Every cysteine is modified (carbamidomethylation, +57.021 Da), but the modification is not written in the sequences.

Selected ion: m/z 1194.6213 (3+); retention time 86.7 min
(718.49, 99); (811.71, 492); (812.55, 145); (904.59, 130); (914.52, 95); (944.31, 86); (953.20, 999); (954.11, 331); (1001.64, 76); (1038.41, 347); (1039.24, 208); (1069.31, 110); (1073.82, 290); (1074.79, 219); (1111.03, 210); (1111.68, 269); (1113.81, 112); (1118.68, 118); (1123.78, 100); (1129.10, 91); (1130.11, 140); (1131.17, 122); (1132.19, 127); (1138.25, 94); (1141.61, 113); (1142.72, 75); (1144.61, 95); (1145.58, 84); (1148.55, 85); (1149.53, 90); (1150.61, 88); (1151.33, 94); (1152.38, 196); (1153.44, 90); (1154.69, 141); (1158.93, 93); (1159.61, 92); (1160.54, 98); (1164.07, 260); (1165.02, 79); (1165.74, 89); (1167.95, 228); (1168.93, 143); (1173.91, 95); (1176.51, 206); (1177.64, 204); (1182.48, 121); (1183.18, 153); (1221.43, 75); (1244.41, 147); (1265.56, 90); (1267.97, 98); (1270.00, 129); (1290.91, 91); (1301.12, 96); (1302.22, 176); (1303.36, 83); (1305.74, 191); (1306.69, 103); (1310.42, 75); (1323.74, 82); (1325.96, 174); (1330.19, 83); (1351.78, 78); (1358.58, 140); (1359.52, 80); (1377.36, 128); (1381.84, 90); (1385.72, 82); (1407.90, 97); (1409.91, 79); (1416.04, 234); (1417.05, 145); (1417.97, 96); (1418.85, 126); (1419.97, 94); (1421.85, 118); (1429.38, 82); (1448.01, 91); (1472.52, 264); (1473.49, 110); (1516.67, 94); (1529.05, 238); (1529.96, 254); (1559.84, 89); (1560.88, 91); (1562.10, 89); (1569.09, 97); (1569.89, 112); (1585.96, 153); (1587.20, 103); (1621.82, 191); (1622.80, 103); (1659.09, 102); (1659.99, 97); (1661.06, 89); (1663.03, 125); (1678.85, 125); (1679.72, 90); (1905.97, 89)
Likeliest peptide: QPSVILLDDLDLIAGLPSVPEQ[Deamidated]EHSPEAVQSQR
Match probability: 55%
Alternatives: Q[Deamidated]PSVILLDDLDLIAGLPSVPEQEHSPEAVQSQR (5%)
Positional isomers that this scan does not fully resolve.
Peak identities for the leading candidate: 811.71 -> y14^2, 914.52 -> y8, 953.20 -> y17^2, 1038.41 -> y19^2, 1301.12 -> y24^2, 1305.74 -> b12-17, 1306.69 -> b12-17+i, 1358.58 -> y25^2, 1448.01 -> b27^2, 1585.96 -> y29^2, 1678.85 -> y31^2, 1905.97 -> y17

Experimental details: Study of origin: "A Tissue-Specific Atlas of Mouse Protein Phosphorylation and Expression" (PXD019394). The sample was prepared from Mus musculus. Sample conditions: run type: fraction series; material: brain; extract: whole proteome, in-gel tryptic digest; fraction: 4. The peptides result from digestion with trypsin. The measurements used LTQ Orbitrap as the mass spectrometer and CID for fragmentation. Fragments were measured at unit resolution, so match them within 0.5 m/z.